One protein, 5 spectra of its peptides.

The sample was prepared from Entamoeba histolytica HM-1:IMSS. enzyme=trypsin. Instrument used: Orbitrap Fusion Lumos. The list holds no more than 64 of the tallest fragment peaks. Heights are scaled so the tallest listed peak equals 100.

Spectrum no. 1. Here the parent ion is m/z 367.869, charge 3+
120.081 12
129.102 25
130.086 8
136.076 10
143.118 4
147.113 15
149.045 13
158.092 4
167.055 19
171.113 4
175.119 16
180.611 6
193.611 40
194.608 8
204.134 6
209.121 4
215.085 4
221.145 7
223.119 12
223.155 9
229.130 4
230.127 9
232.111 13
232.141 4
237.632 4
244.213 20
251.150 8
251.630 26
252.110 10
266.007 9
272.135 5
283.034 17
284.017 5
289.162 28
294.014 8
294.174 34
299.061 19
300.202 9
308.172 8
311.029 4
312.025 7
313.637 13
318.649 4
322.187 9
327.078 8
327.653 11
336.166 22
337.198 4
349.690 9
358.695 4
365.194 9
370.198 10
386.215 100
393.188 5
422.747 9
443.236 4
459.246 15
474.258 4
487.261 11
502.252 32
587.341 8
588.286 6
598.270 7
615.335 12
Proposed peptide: HIHGGLTPGGR
Probability correct: 99%
Peak annotations:
175.119,y1 +R
232.141,y2 +G
289.162,y3 +G
386.215,y4 +P
193.611,y4²⁺
487.261,y5 +T
251.150,b2 +HI
194.608,b3²⁺ +H
223.119,b4²⁺ +G
502.252,b5 +G
251.630,b5²⁺
615.335,b6 +L
308.172,b6²⁺
358.695,b7²⁺ +T
158.092,y1-NH3
272.135,y3-NH3
474.258,y10-NH3²⁺
370.198,b3-H2O
349.690,b7-H2O²⁺
223.155,a2
587.341,a6
143.118,internal GL-CO
171.113,internal GL
252.110,internal HGG
365.194,internal IHGG

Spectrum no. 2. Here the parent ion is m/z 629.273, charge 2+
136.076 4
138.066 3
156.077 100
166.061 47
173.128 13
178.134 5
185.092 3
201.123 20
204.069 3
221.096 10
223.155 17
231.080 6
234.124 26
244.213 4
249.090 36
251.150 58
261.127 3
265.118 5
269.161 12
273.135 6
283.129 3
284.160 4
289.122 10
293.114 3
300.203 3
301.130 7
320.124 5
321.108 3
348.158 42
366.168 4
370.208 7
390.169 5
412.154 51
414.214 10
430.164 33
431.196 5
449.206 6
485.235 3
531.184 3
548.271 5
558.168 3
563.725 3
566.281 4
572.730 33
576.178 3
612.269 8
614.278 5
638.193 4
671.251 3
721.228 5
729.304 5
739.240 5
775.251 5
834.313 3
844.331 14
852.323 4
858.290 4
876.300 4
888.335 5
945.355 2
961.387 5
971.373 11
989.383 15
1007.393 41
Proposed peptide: IHYDDEDTLH
Probability correct: 99%
Peak annotations:
156.077,y1 +H
269.161,y2 +L
370.208,y3 +T
485.235,y4 +D
614.278,y5 +E
729.304,y6 +D
844.331,y7 +D
1007.393,y8 +Y
572.730,y9²⁺ +H
251.150,b2 +IH
414.214,b3 +Y
888.335,b7
989.383,b8 +T
138.066,y1-H2O
563.725,y9-H2O²⁺
971.373,b8-H2O
223.155,a2
961.387,a8
273.135,internal HY-CO
301.130,internal HY
531.184,internal HYDD
136.076,immonium Y

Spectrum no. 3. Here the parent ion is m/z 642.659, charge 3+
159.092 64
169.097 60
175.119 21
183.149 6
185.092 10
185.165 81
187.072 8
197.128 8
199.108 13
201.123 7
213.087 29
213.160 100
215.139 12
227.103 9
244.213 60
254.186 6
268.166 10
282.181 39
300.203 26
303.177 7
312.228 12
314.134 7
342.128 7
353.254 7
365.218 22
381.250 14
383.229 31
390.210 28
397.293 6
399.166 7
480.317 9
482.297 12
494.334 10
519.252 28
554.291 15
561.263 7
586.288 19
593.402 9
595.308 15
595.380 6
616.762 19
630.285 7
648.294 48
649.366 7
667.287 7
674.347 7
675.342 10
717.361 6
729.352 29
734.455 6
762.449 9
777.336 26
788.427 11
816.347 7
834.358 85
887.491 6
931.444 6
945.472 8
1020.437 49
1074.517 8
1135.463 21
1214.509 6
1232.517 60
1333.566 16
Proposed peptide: VIVPAITPDWGEEESQR
Probability correct: 99%
Peak annotations:
175.119,y1 +R
303.177,y2 +Q
390.210,y3 +S
519.252,y4 +E
648.294,y5 +E
777.336,y6 +E
834.358,y7 +G
1020.437,y8 +W
1135.463,y9 +D
1232.517,y10 +P
616.762,y10²⁺
1333.566,y11 +T
667.287,y11²⁺
213.160,b2 +VI
312.228,b3 +V
480.317,b5 +PA
593.402,b6 +I
630.285,y5-H2O
816.347,y7-H2O
1214.509,y10-H2O
185.165,a2
169.097,internal PA
185.092,internal PD-CO
187.072,internal GE
197.128,internal VP
199.108,internal TP
213.087,internal PD
215.139,internal IT
268.166,internal VPA
282.181,internal PAI
314.134,internal TPD
381.250,internal IVPA
383.229,internal PAIT
399.166,internal PDW
595.308,internal PAITPD
159.092,immonium W

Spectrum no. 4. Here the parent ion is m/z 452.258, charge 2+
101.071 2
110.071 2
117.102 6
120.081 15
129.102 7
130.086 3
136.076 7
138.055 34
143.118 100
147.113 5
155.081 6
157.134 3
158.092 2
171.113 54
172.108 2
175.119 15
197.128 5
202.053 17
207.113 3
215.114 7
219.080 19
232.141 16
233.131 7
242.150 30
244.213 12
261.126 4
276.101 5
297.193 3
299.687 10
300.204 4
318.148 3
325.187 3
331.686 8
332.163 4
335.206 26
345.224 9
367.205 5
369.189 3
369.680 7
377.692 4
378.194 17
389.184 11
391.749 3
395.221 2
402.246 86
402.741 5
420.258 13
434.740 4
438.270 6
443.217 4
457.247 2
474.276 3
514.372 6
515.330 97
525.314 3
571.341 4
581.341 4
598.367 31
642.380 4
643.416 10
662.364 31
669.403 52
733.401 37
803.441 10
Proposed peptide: GLAM[Oxidation]LGIGR
Probability correct: 99%
Peak annotations:
175.119,y1 +R
232.141,y2 +G
345.224,y3 +I
402.246,y4 +G
515.330,y5 +L
662.364,y6 +M[Oxidation]
331.686,y6²⁺
733.401,y7 +A
367.205,y7²⁺
171.113,b2 +GL
242.150,b3 +A
389.184,b4 +M[Oxidation]
158.092,y1-NH3
215.114,y2-NH3
598.367,y6-CH4SO
299.687,y6-CH4SO²⁺
669.403,y7-CH4SO
335.206,y7-CH4SO²⁺
325.187,b4-CH4SO
438.270,b5-CH4SO
143.118,a2
420.258,prec-CH4SO²⁺
219.080,internal AM[Oxidation]
233.131,internal M[Oxidation]L-CO
261.126,internal M[Oxidation]L
318.148,internal M[Oxidation]LG
332.163,internal LAM[Oxidation]

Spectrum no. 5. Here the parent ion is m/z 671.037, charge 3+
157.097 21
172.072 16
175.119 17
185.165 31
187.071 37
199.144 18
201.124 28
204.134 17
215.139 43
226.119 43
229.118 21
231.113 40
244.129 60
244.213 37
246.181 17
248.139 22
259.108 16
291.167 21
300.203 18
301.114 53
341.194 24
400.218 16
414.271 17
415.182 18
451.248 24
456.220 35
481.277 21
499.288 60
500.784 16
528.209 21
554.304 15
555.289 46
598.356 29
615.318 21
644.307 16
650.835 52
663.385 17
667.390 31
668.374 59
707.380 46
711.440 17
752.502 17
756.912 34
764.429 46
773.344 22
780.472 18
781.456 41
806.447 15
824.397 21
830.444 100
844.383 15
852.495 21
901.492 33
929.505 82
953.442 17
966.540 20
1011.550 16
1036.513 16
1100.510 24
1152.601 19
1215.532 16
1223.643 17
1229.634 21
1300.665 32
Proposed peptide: GVDKVVIAGGDVHTFAQAVK
Probability correct: 99%
Peak annotations:
246.181,y2 +VK
663.385,y6
764.429,y7 +T
901.492,y8 +H
451.248,y8²⁺
500.784,y9²⁺ +V
1229.634,y12 +GGD
615.318,y12²⁺
1300.665,y13 +A
650.835,y13²⁺
707.380,y14²⁺ +I
756.912,y15²⁺ +V
806.447,y16²⁺ +V
157.097,b2 +GV
400.218,b4 +DK
499.288,b5 +V
598.356,b6 +V
711.440,b7 +I
1011.550,b11
481.277,b5-H2O
291.167,b6-NH3²⁺
244.129,a3
301.114,internal AGGD
Probably mixed in: QFEGTVEAGENAIIVNGHK, 3+, precursor 671.67. Ions: y3 341.194, y5 554.304, y6 667.390, y7 780.472

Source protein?
NADP-dependent isopropanol dehydrogenase (ADH1, P35630).

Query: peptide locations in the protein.
GLAMLGIGR (9-17), VIVPAITPDWGEEESQR (87-103), GVDKVVIAGGDVHTFAQAVK (241-260), HIHGGLTPGGR (295-305), IHYDDEDTLH (357-366).

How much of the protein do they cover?
A total of 67 of 366 residues (18%).